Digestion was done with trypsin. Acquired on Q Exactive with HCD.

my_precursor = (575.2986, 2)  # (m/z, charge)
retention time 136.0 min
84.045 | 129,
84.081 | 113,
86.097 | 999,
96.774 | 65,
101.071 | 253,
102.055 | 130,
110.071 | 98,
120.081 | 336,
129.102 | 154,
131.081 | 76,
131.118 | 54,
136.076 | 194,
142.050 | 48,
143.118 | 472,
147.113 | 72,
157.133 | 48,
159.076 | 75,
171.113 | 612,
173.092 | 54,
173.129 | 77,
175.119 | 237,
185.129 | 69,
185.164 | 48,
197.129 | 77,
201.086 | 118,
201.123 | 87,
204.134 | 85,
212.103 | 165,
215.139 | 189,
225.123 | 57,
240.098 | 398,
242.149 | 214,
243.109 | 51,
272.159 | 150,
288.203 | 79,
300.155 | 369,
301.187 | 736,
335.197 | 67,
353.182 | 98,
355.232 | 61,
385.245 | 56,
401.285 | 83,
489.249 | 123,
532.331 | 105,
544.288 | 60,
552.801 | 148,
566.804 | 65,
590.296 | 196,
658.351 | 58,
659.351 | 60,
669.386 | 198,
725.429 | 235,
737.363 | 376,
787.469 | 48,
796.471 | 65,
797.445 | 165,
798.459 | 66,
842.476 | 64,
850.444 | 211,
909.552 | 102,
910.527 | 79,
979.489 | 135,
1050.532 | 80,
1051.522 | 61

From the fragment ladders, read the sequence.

Taking the precursor at m/z 575.2986 with its charge of 2+, we get a neutral mass of 1148.583 Da.

Start at 19.018 (water plus a proton) and follow the y series from the C-terminus:
y1 147.113: +128.095 = K
y2 204.134: +57.021 = G
y3 301.187: +97.053 = P
y5 489.249: +188.062 = maybe G + M, or S + T; order not shown
y6 590.296: +101.047 = T
y7 737.363: +147.067 = F
y8 850.444: +113.081 = L/I
y9 979.489: +129.045 = E
y10 1050.532: +71.043 = A
The whole peptide (MH+) lies 99.06 above the last y ion, matching V

b series, read from the N-terminus, starting from a proton (1.007):
b2 171.113: +170.106 = maybe A + V, or G + L/I; order not shown
b3 300.155: +129.042 = E

Putting the steps together: VAELFT{188.062}PGK. This is not a full sequence. L is written for L/I.

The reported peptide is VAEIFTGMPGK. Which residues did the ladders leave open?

188.062 = GM (calculated 188.062)
The peptide's calculated mass is 1148.590 Da.

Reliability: probable, 90%
Assignments: 84.045 [imm. E-H2O], 84.081 [imm. K-NH3], 86.097 [imm. L/I], 102.055 [imm. E], 120.081 [imm. F], 129.102 [y1-H2O], 131.081 [TG-CO internal], 143.118 [a2], 147.113 [y1], 159.076 [TG internal], 171.113 [b2], 173.092 [AE-CO internal], 201.086 [AE internal], 204.134 [y2], 272.159 [a3], 300.155 [b3], 301.187 [y3], 489.249 [y5], 590.296 [y6], 737.363 [y7], 850.444 [y8], 979.489 [y9], 1050.532 [y10]